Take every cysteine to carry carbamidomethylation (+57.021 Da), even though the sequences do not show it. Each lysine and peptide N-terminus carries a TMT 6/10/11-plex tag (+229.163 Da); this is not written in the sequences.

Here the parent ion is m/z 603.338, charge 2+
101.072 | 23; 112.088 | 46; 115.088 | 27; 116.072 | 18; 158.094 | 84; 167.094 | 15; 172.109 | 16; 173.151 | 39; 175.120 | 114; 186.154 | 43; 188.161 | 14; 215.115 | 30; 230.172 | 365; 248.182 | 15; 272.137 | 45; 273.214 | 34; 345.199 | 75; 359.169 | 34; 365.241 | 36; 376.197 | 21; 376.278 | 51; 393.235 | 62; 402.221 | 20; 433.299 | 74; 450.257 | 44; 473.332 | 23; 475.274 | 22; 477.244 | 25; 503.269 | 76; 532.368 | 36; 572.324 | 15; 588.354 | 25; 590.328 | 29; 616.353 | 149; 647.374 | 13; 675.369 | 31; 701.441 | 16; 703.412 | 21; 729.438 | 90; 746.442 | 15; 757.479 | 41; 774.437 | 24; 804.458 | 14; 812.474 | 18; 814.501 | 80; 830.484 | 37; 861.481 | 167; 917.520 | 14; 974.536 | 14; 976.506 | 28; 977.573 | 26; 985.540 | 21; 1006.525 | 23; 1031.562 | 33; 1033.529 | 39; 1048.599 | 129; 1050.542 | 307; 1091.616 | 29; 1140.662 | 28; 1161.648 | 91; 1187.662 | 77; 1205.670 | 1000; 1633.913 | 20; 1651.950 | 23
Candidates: {"DGTLLTSGGR": "high"}
Modified residues: only the fixed ones | Molecular formula: C47[13C]4H89N14[15N]O18 | Theoretical neutral mass: 1204.6615 Da | Bond coverage: 9 of 9 | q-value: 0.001 | Order not fixed by the main ion series: none
Labelled peaks: {"1205.670": "prec", "230.172": "tag ion", "861.481": "y9", "616.353": "b4", "175.120": "y1", "729.438": "b5", "158.094": "y1-NH3", "503.269": "b3", "345.199": "b1", "112.088": "immonium R-NH3", "272.137": "y3-NH3", "830.484": "b6", "359.169": "y4-NH3", "1031.562": "b9", "215.115": "y2-NH3", "590.328": "y6", "477.244": "y5", "588.354": "a4", "475.274": "a3", "376.197": "y4", "703.412": "y7", "402.221": "b2", "812.474": "b6-H2O", "701.441": "a5", "572.324": "y6-H2O", "974.536": "b8", "804.458": "y8", "917.520": "b7"}

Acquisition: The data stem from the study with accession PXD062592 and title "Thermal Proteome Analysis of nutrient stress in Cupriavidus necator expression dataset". The biological material was derived from Cupriavidus necator H16. Recorded for this sample: strain: H16; material: cells. The protease here was trypsin. The peptides were measured on Q Exactive. Charge deconvolution was applied to those fragments whose charge was readable.